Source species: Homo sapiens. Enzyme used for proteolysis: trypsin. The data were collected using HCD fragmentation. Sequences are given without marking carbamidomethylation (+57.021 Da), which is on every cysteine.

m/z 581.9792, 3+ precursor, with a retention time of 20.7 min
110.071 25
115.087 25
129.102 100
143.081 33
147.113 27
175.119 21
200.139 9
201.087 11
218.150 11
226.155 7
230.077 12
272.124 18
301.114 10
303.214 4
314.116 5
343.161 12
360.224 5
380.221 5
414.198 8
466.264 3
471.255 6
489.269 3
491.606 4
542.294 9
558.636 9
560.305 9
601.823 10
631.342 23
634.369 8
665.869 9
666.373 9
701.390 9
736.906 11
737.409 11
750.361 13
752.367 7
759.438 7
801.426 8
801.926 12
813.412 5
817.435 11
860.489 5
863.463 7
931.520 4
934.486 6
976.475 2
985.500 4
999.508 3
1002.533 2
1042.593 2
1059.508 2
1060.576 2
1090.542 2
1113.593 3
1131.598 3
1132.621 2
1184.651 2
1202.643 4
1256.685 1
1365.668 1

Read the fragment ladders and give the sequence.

At charge 3+, a precursor m/z of 581.9792 gives a neutral mass of 1742.916 Da.

y ions read from the C-terminal end; the starting point is water plus a proton (19.018):
y1 147.113: +128.095 = K
y2 218.150: +71.037 = A
y4 360.224: +142.074 = tentatively A + A
y5 489.269: +129.045 = E
y6 560.305: +71.036 = A
y7 631.342: +71.037 = A
y8 759.438: +128.096 = K
y9 860.489: +101.051 = T
y10 931.520: +71.031 = A
y12 1131.598: +200.078 = a gap that could be A + E
y13 1202.643: +71.045 = A
From the end of the y ladder to the whole peptide (MH+): 541.28 = an unresolved gap

The b ladder begins at 1.007 (a proton) and is read from the N-terminus:
b2 143.081: +142.074 = tentatively A + A
b3 272.124: +129.043 = E
b4 343.161: +71.037 = A
b5 414.198: +71.037 = A
b6 542.294: +128.096 = K
b? 813.412: +271.118 = a gap that could be D + R
b? 985.500: +172.088 = a gap that could be A + T
b? 1113.593: +128.093 = K

These singly charged ions give only part of the sequence: [gap 142.074]EAAKA[gap 200.078]ATKAAE[gap 142.074]AK.

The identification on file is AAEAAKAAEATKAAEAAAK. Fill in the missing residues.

The gap of 142.074 is AA, calculated 142.074.
The gap of 200.078 is AE, calculated 200.080.
The gap of 142.074 is AA, calculated 142.074.
Its calculated mass is 1742.916 Da, and the precursor gives 1742.916.

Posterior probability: 0.99
Peak annotations:
y1+ 147.113
y2+ 218.150
y4+ 360.224
y5+ 489.269
y6+ 560.305
y7+ 631.342
y8+ 759.438
y8++ 380.221
y9+ 860.489
y10+ 931.520
y10++ 466.264
y12+ 1131.598
y13+ 1202.643
y13++ 601.823
y14++ 665.869
y15++ 701.390
y16++ 736.906
y16+++ 491.606
y17++ 801.426
b2+ 143.081
b3+ 272.124
b4+ 343.161
b5+ 414.198
b6+ 542.294
b9+ 813.412
b11+ 985.500
b12+ 1113.593
y1-H2O+ 129.102
y2-H2O+ 200.139
y5-H2O+ 471.255
a2+ 115.087
int. AE 201.087
y14++ isotope 666.373
y16++ isotope 737.409
y17++ isotope 801.926